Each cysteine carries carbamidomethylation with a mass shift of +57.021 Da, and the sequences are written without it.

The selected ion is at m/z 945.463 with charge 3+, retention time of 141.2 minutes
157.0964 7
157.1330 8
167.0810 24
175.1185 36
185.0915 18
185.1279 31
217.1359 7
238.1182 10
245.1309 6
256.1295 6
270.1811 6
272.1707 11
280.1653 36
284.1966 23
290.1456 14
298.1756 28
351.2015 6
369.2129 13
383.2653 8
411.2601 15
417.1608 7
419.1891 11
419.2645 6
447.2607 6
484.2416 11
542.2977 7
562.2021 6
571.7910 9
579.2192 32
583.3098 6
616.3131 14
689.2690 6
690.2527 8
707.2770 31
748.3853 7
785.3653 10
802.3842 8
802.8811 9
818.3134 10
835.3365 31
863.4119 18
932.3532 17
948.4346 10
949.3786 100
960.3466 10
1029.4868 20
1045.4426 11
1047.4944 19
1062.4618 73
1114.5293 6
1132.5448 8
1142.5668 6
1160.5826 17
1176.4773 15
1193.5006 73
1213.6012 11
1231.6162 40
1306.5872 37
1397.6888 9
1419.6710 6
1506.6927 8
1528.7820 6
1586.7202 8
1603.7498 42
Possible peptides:
- LAVYN(deam)SVDPSLAPSLLMLNQQCEDR, probability 95%
PTMs: deamidation on N5 | Elemental formula: C121H196N32O42S2 | Backbone bonds with an ion: 20 of 24 | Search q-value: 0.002 | Stretches of unproven order: L1-A2, N5-V7, P9-S10
What each peak is:
| m/z | ion |
|---|---|
| 175.1185 | y_1 |
| 290.1456 | y_2 |
| 419.1891 | y_3 |
| 579.2192 | y_4 |
| 707.2770 | y_5 |
| 835.3365 | y_6 |
| 949.3786 | y_7 |
| 1062.4618 | y_8 |
| 1193.5006 | y_9 |
| 1306.5872 | y_10 |
| 1419.6710 | y_11 |
| 1506.6927 | y_12 |
| 1603.7498 | y_13 |
| 802.3842 | y_13²⁺ |
| 185.1279 | b_2 |
| 284.1966 | b_3 |
| 447.2607 | b_4 |
| 748.3853 | b_7 |
| 863.4119 | b_8 |
| 1047.4944 | b_10 |
| 1160.5826 | b_11 |
| 1231.6162 | b_12 |
| 1528.7820 | b_15 |
| 689.2690 | y_5-H2O |
| 690.2527 | y_5-NH3 |
| 818.3134 | y_6-NH3 |
| 932.3532 | y_7-NH3 |
| 1045.4426 | y_8-NH3 |
| 1176.4773 | y_9-NH3 |
| 1586.7202 | y_13-NH3 |
| 1029.4868 | b_10-H2O |
| 1142.5668 | b_11-H2O |
| 1213.6012 | b_12-H2O |
| 1397.6888 | b_14-H2O |
| 157.1330 | a_2 |
| 419.2645 | a_4 |
| 157.0964 | internal PS-CO |
| 167.0810 | internal PS-H2O |
| 185.0915 | internal PS |
| 217.1359 | internal LM-CO |
| 238.1182 | internal APS-H2O |
| 245.1309 | internal LM |
| 256.1295 | internal APS |
| 280.1653 | internal PSL-H2O |
| 298.1756 | internal PSL |
| 369.2129 | internal PSLA |
| 411.2601 | internal PSLL |
| 417.1608 | internal N(deam)SVD |
| 542.2977 | internal PSLLM |
| 802.8811 | y_13²⁺ iso1 |

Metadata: The material is from Arabidopsis thaliana. Peptides were produced with trypsin as the protease.